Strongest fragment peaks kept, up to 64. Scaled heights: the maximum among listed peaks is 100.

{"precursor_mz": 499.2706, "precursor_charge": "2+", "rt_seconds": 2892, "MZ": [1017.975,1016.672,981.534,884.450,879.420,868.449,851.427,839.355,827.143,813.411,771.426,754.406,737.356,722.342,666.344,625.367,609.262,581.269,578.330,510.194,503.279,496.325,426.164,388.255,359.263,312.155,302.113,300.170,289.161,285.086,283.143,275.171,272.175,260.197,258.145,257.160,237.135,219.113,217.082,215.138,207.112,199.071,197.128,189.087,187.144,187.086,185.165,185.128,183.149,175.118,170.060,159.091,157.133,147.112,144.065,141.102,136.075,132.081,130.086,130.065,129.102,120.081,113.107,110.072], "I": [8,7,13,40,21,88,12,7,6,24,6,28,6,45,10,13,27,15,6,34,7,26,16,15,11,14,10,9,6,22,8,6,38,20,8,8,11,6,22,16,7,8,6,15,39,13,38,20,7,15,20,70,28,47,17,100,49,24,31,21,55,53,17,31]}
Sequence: IAFYDIQK (confident)
Calculated mass: 996.5280 Da
Precursor error: -1.4 ppm
Matched intensity: 30%
Bond coverage: 7 of 7
Order not shown by the fragments: none
Annotated peaks:
120.081 → F immonium
129.102 → y1-18
130.086 → y1-17
136.075 → Y immonium
147.112 → y1
157.133 → a2
185.128 → b2
257.160 → y2-18
258.145 → y2-17
275.171 → y2
388.255 → y3
426.164 → internal FYD
503.279 → y4
666.344 → y5
813.411 → y6
851.427 → b7
884.450 → y7
Apparently also in the isolation window: IWDTINEEHVLK (3+), giving y2 260.197, b2 300.170, y3 359.263, y4 496.325, y5 625.367, y6 754.406, y7 868.449, y8 981.534

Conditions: Organism: Schistosoma mansoni. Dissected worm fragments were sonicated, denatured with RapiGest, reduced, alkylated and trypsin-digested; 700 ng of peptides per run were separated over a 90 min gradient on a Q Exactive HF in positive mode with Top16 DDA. Sample conditions: material: esophageal fragment of adult worm; time: adult, 45 days after mouse infection. The peptides come from proteins digested with trypsin. The instrument in this experiment was Q Exactive HF.